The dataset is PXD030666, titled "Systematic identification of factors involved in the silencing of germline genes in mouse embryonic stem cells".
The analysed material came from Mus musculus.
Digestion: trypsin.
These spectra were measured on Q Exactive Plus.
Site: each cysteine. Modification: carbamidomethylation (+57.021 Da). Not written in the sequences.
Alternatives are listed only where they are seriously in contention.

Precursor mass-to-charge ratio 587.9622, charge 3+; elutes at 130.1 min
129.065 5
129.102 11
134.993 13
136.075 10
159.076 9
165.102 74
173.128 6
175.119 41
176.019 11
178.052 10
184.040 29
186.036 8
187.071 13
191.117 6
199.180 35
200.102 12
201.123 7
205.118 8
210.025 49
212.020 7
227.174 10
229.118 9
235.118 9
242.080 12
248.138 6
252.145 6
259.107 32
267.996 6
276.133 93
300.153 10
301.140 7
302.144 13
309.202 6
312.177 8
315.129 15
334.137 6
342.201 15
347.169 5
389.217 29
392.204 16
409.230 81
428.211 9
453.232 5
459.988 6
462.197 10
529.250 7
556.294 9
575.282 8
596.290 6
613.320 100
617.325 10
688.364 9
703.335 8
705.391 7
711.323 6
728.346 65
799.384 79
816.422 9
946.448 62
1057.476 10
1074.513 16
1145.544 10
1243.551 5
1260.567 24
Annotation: {"175.12": "y1 +R", "312.18": "y2 +H", "409.23": "y3 +P", "205.12": "y3²⁺", "556.29": "y4 +F", "613.32": "y5 +G", "728.35": "y6 +D", "799.38": "y7 +A", "946.45": "y8 +F", "1074.51": "y9 +Q", "1145.54": "y10 +A", "1260.57": "y11 +D", "276.13": "b2 +FQ", "389.22": "b3 +L", "617.33": "b5 +ID", "688.36": "b6 +A", "816.42": "b7 +Q", "392.20": "y3-NH3", "596.29": "y5-NH3", "711.32": "y6-NH3", "1057.48": "y9-NH3", "529.25": "y9-NH3²⁺", "1243.55": "y11-NH3", "259.11": "b2-NH3", "248.14": "a2", "159.08": "DA-CO internal", "187.07": "DA internal", "199.18": "LI-CO internal", "200.10": "AQ internal", "201.12": "ID-CO internal", "227.17": "LI internal", "229.12": "ID internal", "235.12": "PH internal", "300.15": "IDA internal", "315.13": "DAQ internal", "334.14": "FAD internal", "342.20": "LID internal", "347.17": "AQF internal", "428.21": "IDAQ internal", "462.20": "DAQF internal"}
Best hit: FQLIDAQFADGFPHR
Estimated confidence: near certain, 99%
PTMs: none
Formula: C82H116N22O22
Mass error: +0.7 ppm
Intensity explained: 74%
Bond coverage: 13 of 14
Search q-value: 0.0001
Protein's organism: Mus musculus
Precursor neutral mass: 1760.865 Da